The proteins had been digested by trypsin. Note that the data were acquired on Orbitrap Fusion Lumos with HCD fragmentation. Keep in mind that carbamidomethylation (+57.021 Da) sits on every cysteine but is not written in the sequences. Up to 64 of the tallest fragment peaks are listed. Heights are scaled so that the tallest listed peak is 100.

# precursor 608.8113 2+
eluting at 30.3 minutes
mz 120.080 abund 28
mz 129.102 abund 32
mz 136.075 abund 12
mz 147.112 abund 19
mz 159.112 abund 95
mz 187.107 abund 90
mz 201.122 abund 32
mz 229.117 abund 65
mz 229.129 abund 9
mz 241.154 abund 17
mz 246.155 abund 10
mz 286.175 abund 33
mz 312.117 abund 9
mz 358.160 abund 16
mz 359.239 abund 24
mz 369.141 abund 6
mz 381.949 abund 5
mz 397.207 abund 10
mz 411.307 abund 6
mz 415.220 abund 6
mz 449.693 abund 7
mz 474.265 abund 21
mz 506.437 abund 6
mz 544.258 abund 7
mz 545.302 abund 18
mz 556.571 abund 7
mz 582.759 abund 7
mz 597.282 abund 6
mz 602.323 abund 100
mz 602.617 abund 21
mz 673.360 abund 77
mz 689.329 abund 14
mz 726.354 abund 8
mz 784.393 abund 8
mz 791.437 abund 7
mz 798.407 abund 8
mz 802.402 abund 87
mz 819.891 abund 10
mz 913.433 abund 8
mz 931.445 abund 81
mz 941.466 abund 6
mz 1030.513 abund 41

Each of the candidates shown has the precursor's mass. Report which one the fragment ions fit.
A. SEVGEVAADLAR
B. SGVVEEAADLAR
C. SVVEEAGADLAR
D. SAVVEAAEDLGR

SVVEEAGADLAR, choice C.

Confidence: 0.99
Assigned peaks: 246.155 y(2), 359.239 y(3), 474.265 y(4), 545.302 y(5), 602.323 y(6), 673.360 y(7), 802.402 y(8), 931.445 y(9), 1030.513 y(10), 187.107 b(2), 286.175 b(3), 415.220 b(4), 544.258 b(5), 229.129 y(2)-NH3, 784.393 y(8)-H2O, 913.433 y(9)-H2O, 397.207 b(4)-H2O, 597.282 b(6)-H2O, 159.112 a(2), 201.122 internal-VE-CO, 229.117 internal-VE, 358.160 internal-VEE